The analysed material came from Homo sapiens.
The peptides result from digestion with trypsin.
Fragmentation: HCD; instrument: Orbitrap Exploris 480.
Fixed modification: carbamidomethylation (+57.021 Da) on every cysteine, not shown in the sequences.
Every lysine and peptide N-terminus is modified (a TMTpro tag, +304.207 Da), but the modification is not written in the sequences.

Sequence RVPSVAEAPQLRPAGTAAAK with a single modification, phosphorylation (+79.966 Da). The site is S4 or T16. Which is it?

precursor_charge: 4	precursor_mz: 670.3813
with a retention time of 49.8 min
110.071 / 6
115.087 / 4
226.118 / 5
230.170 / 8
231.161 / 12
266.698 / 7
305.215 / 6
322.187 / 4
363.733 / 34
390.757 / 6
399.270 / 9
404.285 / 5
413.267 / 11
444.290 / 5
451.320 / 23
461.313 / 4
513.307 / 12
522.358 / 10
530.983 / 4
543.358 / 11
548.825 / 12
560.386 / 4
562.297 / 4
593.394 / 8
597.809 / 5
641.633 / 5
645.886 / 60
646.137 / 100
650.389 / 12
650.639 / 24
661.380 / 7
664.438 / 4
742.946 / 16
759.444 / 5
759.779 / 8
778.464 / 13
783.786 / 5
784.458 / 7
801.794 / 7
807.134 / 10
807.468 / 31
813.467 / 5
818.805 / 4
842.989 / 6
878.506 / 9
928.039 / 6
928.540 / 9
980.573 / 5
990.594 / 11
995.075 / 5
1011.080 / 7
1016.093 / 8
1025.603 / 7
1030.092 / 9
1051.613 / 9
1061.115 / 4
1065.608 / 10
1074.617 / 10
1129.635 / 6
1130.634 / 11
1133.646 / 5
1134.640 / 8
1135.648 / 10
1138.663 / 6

The site is S4, that is, RVPS[+79.9663]VAEAPQLRPAGTAAAK. Compatible with y(12)^2 at 742.946, y(13)^2 at 778.464 and y(8) at 990.594: S4. Not compatible: T16.

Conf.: firm
Peak annotations: 226.118 (PQ internal); 231.161 (b(1)^2); 305.215 (cleaved tag); 363.733 (b(4)-98^2); 413.267 (b(5)-98^2); 451.320 (y(1)); 461.313 (b(1)); 513.307 (b(7)-98^2); 522.358 (y(2)); 543.358 (b(2)-17); 548.825 (b(8)-98^2); 560.386 (b(2)); 562.297 (b(7)^2); 593.394 (y(3)); 597.809 (b(8)^2); 645.886 (precursor-98^4); 646.137 (precursor-98^4 isotope); 661.380 (b(10)-98^2); 664.438 (y(4)); 742.946 (y(12)^2); 778.464 (y(13)^2); 842.989 (y(14)^2); 878.506 (y(15)^2); 928.039 (y(16)^2); 928.540 (y(16)^2 isotope); 990.594 (y(8)); 1011.080 (y(18)-98^2); 1025.603 (b(7)-98); 1030.092 (b(18)-98^2); 1065.608 (b(19)-98^2)